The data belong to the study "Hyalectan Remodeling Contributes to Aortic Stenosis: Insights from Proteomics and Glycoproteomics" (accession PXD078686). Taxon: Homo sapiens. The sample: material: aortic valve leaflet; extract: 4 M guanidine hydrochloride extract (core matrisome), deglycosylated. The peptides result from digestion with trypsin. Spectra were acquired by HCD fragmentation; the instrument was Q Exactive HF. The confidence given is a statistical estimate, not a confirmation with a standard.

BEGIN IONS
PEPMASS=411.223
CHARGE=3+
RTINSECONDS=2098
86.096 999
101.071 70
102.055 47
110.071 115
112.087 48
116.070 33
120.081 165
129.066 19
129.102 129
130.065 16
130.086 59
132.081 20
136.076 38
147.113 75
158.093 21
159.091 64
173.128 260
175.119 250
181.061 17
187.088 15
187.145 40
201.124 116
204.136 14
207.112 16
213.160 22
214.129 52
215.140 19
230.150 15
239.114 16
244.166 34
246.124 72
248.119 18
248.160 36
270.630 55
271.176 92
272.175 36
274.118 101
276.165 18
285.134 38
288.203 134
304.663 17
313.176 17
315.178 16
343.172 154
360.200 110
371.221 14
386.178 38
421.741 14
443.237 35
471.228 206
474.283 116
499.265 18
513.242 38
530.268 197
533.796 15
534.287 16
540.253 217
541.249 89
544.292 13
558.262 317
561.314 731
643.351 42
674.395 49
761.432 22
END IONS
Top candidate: RGEQSISWLR (firm)
Calculated mass: 1230.6469 Da
Matched intensity: 75%
Bond coverage: 8 of 9
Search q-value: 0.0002
Order not shown by the fragments: R1-G2
Ions assigned: {"imm L/I": 86.10, "y4": 561.31, "b5": 558.26, "internal-SI-CO": 173.13, "y1": 175.12, "b5-H2O": 540.25, "b4": 471.23, "a5": 530.27, "b3": 343.17, "y2": 288.20, "internal-SI": 201.12, "y3": 474.28, "internal-SW": 274.12, "y2-NH3": 271.18, "internal-SW-CO": 246.12, "imm Q": 101.07, "imm W": 159.09, "b5-H2O^2": 270.63, "b2": 214.13, "y5": 674.40, "imm R-NH3": 112.09, "imm E": 102.06, "a4": 443.24, "y6": 761.43, "y1-NH3": 158.09, "a3": 315.18, "y4-NH3": 544.29}